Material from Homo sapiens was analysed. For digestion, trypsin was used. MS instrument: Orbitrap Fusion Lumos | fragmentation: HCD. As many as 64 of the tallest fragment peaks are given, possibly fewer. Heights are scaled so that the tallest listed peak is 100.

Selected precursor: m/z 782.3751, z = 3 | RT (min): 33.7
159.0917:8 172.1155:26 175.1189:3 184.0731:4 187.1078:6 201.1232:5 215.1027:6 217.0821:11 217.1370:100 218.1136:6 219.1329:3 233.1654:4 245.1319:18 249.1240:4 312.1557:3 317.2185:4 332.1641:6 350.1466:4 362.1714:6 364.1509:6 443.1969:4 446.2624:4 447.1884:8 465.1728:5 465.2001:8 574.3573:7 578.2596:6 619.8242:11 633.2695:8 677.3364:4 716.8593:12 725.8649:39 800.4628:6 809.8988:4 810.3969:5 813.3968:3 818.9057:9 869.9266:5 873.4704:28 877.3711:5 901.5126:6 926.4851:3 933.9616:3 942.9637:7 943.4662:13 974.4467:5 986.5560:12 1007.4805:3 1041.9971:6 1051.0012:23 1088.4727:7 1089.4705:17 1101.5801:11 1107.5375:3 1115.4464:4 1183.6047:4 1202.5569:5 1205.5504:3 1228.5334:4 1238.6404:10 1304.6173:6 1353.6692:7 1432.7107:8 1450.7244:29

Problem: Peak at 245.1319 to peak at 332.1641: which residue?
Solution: Gap 87.0322: serine (S), residue mass 87.0320.

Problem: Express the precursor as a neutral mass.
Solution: Applying (m/z − 1.00728) × 3 yields 2344.103 Da.

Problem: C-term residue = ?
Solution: Lysine, K.

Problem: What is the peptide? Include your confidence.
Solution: MISEFTWPN[+0.9840]HDLPSDKEAVK [99%]

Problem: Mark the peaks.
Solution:
- 159.0917: immonium W
- 201.1232: IS internal
- 217.0821: SE internal
- 217.1370: a2
- 245.1319: b2
- 249.1240: FT internal
- 317.2185: y3
- 332.1641: b3
- 350.1466: PN[+0.9840]H internal
- 364.1509: SEF internal
- 443.1969: b4-H2O
- 446.2624: y4
- 465.1728: PN[+0.9840]HD internal
- 465.2001: SEFT internal
- 574.3573: y5
- 578.2596: PN[+0.9840]HDL internal
- 619.8242: y11++
- 677.3364: y12++
- 716.8593: y13-H2O++
- 725.8649: y13++
- 809.8988: y14-H2O++
- 810.3969: y14-NH3++
- 818.9057: y14++
- 873.4704: y8
- 933.9616: y16-H2O++
- 942.9637: y16++
- 943.4662: y16++ M+1
- 974.4467: b8-H2O
- 986.5560: y9
- 1007.4805: y17++
- 1041.9971: y18-H2O++
- 1051.0012: y18++
- 1089.4705: b9-H2O
- 1101.5801: y10
- 1107.5375: y19++
- 1238.6404: y11
- 1353.6692: y12
- 1432.7107: y13-H2O
- 1450.7244: y13

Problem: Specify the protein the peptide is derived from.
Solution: Unconventional myosin-Id (MYO1D, O94832), residues 641 to 660.